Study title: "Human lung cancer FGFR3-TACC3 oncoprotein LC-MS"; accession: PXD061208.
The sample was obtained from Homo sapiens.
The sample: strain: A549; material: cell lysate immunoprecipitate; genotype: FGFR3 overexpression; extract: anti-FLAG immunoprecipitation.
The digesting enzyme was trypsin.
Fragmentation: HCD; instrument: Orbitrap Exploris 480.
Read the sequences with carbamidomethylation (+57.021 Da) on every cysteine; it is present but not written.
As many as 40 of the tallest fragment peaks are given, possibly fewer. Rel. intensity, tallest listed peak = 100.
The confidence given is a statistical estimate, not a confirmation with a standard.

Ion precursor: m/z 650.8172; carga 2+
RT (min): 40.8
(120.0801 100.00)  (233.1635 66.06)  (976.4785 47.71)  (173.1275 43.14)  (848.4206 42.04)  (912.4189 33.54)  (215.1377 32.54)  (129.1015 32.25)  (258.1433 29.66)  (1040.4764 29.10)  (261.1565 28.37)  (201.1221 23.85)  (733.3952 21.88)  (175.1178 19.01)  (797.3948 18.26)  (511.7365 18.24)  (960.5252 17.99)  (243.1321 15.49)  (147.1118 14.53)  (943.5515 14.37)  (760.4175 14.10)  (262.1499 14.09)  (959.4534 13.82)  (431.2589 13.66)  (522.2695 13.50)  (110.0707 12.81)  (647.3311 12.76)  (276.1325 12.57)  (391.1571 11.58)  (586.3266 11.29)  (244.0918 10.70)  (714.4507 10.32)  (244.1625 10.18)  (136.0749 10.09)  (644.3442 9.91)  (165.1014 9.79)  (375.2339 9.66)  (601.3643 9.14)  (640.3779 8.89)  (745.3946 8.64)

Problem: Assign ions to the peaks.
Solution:
mz,ion
120.0801,immonium F
175.1178,y1
233.1635,a2
261.1565,b2
262.1499,y2
375.2339,y3
391.1571,int FQD
511.7365,y8-H2O++
522.2695,y4
586.3266,y5-CH4SO
733.3952,y6-CH4SO
797.3948,y6
848.4206,y7-CH4SO
912.4189,y7
976.4785,y8-CH4SO
1040.4764,y8

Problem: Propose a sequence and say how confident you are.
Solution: LFQDFQM(+15.99)LSR (prob. 0.99)

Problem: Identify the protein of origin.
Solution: Transcriptional regulator ATRX (ATRX, P46100), residues 1872 to 1881.